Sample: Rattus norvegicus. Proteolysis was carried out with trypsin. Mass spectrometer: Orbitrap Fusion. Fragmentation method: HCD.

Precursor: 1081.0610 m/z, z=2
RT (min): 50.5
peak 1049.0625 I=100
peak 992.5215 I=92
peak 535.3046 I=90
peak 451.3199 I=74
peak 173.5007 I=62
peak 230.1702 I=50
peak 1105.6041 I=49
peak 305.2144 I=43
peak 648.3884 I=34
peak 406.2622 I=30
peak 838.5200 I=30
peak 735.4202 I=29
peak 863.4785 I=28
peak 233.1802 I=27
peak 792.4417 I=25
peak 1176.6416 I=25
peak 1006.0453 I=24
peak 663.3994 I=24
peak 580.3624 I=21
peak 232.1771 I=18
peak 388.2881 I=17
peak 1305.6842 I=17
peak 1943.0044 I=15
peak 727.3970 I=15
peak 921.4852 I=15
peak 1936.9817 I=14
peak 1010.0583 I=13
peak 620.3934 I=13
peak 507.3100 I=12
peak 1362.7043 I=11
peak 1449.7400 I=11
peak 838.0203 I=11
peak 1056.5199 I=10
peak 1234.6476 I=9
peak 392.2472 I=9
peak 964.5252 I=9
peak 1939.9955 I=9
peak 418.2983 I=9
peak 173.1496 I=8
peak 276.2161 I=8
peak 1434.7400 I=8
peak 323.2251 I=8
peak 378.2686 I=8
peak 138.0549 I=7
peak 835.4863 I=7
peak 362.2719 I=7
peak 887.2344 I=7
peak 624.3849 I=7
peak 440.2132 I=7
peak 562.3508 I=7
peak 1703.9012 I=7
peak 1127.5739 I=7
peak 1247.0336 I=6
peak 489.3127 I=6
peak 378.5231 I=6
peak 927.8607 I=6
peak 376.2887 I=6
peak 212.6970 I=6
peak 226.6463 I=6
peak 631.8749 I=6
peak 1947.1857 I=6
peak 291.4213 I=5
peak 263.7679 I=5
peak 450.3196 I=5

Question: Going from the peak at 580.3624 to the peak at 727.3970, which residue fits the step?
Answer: Gap 147.0346: methionine (M) with oxidation, residue mass 147.0354.

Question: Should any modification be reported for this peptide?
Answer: Yes. Mods: a TMTpro tag on the N-terminus, oxidation on M12 and a TMTpro tag on K14.

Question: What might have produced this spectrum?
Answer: (+304.21)-TEISGAEIAEEM(+15.99)EK(+304.21), probability 99%

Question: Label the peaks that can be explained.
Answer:
y1+ 451.3199
y2+ 580.3624
y3+ 727.3970
y6+ 1056.5199
b1+ 406.2622
b2+ 535.3046
b3+ 648.3884
b4+ 735.4202
b5+ 792.4417
b6+ 863.4785
b7+ 992.5215
b8+ 1105.6041
b9+ 1176.6416
b10+ 1305.6842
b11+ 1434.7400
y2-H2O+ 562.3508
y3-CH4SO+ 663.3994
y5-CH4SO+ 921.4852
y8-CH4SO+ 1234.6476
y10-CH4SO+ 1362.7043
y11-CH4SO+ 1449.7400
a1+ 378.2686
a2+ 507.3100
a3+ 620.3934
a6+ 835.4863
a7+ 964.5252
prec-CH4SO++ 1049.0625
cleaved tag 305.2144